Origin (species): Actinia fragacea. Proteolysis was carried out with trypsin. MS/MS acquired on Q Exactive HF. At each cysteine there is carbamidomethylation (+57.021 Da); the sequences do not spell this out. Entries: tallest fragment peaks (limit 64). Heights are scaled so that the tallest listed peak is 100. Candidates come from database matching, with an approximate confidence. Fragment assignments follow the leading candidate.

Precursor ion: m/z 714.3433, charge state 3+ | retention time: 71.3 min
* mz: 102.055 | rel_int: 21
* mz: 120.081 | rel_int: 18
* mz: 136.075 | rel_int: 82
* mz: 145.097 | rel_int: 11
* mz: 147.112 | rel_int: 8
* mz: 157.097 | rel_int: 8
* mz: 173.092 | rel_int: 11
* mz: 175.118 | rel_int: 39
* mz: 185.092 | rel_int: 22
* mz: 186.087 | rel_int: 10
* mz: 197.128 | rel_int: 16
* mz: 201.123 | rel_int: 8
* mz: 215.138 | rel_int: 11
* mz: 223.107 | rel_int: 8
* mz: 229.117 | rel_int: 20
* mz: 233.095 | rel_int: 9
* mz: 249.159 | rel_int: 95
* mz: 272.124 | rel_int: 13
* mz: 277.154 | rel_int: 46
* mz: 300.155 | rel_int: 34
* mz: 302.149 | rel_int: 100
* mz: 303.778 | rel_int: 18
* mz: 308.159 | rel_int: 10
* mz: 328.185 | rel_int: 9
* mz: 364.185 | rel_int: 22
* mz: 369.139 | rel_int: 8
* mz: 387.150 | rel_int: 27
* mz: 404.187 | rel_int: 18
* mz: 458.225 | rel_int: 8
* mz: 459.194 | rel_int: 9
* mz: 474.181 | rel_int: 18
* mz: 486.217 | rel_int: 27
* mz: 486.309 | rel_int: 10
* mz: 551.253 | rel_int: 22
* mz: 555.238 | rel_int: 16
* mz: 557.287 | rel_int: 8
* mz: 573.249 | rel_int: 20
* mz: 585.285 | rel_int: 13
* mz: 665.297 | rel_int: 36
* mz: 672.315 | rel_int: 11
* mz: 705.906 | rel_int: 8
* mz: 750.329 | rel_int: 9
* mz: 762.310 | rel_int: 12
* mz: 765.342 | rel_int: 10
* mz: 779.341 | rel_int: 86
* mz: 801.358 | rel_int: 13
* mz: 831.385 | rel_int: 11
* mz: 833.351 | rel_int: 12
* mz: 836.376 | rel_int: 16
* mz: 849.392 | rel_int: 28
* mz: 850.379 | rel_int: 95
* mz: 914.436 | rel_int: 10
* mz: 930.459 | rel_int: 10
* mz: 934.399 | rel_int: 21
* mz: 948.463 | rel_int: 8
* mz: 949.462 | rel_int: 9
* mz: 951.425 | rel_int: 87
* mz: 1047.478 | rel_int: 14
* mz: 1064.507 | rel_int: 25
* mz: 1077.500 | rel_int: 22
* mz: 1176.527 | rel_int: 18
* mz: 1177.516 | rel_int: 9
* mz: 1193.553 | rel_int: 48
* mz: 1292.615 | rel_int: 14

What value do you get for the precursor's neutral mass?
2140.008 Da [(m/z − 1.00728) × 3].

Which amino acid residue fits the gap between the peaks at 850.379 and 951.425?
Taking the difference yields 101.046, in agreement with threonine (T), residue mass 101.048.

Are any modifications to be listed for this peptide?
None to report.

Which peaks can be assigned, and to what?
249.159 a2, 850.379 y7, 951.425 y8, 779.341 y6, 136.075 immonium Y, 1193.553 y10, 277.154 b2, 175.118 y1, 665.297 y5, 849.392 b8, 486.217 internal-PSSDV, 387.150 internal-PSSD, 1064.507 y9, 364.185 b3, 185.092 internal-SP, 551.253 y4, 1077.500 b10, 102.055 immonium E, 934.399 y8-NH3, 229.117 internal-VE, 120.081 immonium F, 404.187 y3, 1176.527 y10-NH3, 197.128 internal-LT-H2O, 1047.478 y9-NH3, 1292.615 y11, 272.124 internal-SPS, 585.285 internal-PSSDVV, 762.310 y6-NH3, 833.351 y7-NH3, 173.092 internal-TA, 145.097 internal-TA-CO, 831.385 b8-H2O, 215.138 internal-LT, 930.459 b9-H2O, 186.087 internal-AN, 750.329 b7, 949.462 b9 13C, 328.185 internal-VVE, 157.097 internal-SP-CO, 948.463 b9, 201.123 internal-VE-CO

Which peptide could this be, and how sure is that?
LYSPSSDVVELTANNFNDR (confident)